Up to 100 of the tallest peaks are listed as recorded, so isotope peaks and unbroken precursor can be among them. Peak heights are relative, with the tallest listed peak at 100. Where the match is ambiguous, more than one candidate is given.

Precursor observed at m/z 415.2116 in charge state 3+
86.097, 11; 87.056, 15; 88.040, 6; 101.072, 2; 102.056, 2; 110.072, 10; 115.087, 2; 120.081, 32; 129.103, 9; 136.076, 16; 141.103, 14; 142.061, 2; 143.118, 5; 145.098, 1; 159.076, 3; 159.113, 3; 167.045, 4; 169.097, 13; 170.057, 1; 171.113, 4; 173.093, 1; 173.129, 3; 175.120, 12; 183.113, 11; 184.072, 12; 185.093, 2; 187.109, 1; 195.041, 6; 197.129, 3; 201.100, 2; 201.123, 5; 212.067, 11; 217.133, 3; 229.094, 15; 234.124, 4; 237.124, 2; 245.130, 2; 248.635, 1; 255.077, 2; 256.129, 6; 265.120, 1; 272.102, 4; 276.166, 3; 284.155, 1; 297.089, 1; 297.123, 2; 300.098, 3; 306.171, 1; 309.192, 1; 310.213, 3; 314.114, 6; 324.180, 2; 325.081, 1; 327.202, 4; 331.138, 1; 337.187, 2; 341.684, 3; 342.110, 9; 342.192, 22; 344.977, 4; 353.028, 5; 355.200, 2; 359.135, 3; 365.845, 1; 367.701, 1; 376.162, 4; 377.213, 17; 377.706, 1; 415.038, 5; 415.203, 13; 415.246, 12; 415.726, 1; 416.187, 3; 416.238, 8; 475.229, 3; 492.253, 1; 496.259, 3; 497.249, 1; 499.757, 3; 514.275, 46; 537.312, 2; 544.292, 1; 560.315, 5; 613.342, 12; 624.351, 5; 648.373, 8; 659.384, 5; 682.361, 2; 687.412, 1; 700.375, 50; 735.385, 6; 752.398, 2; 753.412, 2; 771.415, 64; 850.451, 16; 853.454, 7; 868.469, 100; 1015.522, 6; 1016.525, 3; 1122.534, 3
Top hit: NNFPASVHTTR - very high, 99%
Modifications: none
Chemical formula: C53H82N18O17
Theoretical neutral mass: 1242.6105 Da
Intensity explained: 63%
Cleavages seen: 9 of 10
Measured neutral mass: 1242.613 Da
Order taken from the database: none
Fragment ions: y1 = 175.120, y2 = 276.166, y3 = 377.213, y4 = 514.275, y5 = 613.342, y6 = 700.375, y7 = 771.415, y8 = 868.469, y9 = 1015.522, b2 = 229.094, b3 = 376.162, y4-H2O = 496.259, y4-NH3 = 497.249, y4-H2O 2+ = 248.635, y6-H2O = 682.361, y6-H2O 2+ = 341.684, y7-H2O = 753.412, y8-H2O = 850.451, y9-NH3 2+ = 499.757, b2-NH3 = 212.067, b3-NH3 = 359.135, a1 = 87.056, a2 = 201.100, int. PA-CO = 141.103, int. AS = 159.076, int. SV-CO = 159.113, int. PA = 169.097, int. SV = 187.109, int. FP-CO = 217.133, int. FP = 245.130, int. PAS = 256.129, int. PASV = 355.200, int. PASVH = 492.253, Imm-H = 110.072, Imm-F = 120.081, y9 M+1 = 1016.525

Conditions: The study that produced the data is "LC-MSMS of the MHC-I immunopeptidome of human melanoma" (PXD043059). Species sampled: Homo sapiens. Conditions of this sample: extract: MHC class I immunoprecipitated peptides. No enzymatic digestion preceded the measurement of these peptides. Which instrument? orbitrap.